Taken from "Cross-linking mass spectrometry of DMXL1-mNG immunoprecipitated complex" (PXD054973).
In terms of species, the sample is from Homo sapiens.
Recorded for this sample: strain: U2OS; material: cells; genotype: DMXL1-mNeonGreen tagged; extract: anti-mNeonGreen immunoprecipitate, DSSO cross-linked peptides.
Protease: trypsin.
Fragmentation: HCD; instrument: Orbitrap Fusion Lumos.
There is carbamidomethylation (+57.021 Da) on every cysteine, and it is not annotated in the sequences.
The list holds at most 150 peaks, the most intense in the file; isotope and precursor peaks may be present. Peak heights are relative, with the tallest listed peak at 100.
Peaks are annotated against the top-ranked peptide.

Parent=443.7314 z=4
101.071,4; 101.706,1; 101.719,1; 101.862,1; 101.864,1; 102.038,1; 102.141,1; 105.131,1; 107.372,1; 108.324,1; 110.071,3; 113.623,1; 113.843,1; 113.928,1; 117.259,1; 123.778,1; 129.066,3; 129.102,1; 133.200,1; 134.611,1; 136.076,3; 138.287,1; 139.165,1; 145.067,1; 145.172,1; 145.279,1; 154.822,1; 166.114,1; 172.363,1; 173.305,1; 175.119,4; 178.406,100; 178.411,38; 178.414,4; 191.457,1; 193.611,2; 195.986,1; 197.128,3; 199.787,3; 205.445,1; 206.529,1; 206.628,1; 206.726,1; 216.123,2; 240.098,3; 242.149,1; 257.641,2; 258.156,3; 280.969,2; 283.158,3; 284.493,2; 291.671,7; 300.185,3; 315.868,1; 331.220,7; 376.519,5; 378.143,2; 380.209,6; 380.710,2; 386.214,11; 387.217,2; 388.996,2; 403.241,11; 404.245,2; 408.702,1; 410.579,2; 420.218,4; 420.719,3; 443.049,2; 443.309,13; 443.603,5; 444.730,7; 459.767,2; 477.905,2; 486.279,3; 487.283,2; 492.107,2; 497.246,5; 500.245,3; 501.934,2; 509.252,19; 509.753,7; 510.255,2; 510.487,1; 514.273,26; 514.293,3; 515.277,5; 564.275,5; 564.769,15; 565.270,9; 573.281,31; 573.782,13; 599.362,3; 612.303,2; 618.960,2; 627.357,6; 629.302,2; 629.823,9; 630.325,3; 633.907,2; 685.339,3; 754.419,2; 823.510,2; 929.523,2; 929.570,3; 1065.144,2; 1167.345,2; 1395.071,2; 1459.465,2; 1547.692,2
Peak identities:
573.281	y9++
514.273	b4
509.252	y8++
564.769	y9-NH3++
573.782	y9++ 13C
386.214	b3
565.270	y9-NH3++ 13C
629.823	y10++
509.753	y8++ 13C
331.220	y2
627.357	b5
380.209	y6++
515.277	b4 13C
497.246	b4-NH3
564.275	y9-H2O++
420.218	y10+++
175.119	y1
101.071	imm Q
486.279	a4
685.339	y11-NH3++
599.362	a5
500.245	y8-H2O++
630.325	y10++ 13C
258.156	b2
257.641	b4++
629.302	y5-NH3
487.283	a4 13C
510.255	y8++ 13C2
193.611	b3++
387.217	b3 13C
380.710	y6++ 13C
166.114	y2++
Likeliest peptide: RTQQIQEELEADRR
Probability correct: 99%
Other candidates: nothing close
Share of listed intensity explained: 42%
Backbone bonds with an ion: 8 of 13
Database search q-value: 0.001
From protein: Trichoplein keratin filament-binding protein (TCHP, Q9BT92)
Location: 285-298
Organism: Homo sapiens
Precursor neutral mass: 1770.896 Da
Residues the ladder does not order: R1-T2, L9-D12